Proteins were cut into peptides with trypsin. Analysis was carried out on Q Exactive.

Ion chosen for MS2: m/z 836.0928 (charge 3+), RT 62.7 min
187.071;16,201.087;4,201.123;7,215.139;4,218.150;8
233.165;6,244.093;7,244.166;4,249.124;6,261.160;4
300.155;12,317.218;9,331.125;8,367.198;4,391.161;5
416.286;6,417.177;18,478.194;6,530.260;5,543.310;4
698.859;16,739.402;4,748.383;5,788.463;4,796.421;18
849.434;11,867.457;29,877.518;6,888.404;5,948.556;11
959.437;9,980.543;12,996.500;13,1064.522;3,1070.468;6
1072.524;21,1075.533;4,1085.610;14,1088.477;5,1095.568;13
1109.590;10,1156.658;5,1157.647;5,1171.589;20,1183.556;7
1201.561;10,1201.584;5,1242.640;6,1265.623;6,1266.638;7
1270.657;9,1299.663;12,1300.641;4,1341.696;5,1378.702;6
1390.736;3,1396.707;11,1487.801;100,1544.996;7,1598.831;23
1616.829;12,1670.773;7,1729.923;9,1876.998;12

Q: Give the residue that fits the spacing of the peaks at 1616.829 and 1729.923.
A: Spacing 113.094 -> leucine or isoleucine (L/I), residue mass 113.084.

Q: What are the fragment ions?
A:
* 218.15 = y2
* 317.22 = y3
* 416.29 = y4
* 877.52 = y8
* 948.56 = y9
* 1085.61 = y10
* 543.31 = y10++
* 1156.66 = y11
* 1390.74 = y13
* 1487.80 = y14
* 1616.83 = y15
* 1729.92 = y16
* 1877.00 = y17
* 187.07 = b2
* 300.16 = b3
* 201.12 = y2-NH3
* 1598.83 = y15-H2O
* 233.17 = FI-CO internal
* 244.09 = DQ internal
* 261.16 = FI internal
* 331.13 = SDQ internal
* 391.16 = DQF internal
* 478.19 = SDQF internal

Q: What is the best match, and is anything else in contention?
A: GELSDQFIEPSFAHANYAIVVAK (99%)

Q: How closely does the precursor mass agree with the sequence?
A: Calculated m/z 836.0919 implies an error of +1.0 ppm.

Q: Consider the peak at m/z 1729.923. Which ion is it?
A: It is y16 at m/z 1729.923: the last 16 residues (IEPSFAHANYAIVVAK), charge 1+.

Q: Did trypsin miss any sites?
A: It has none.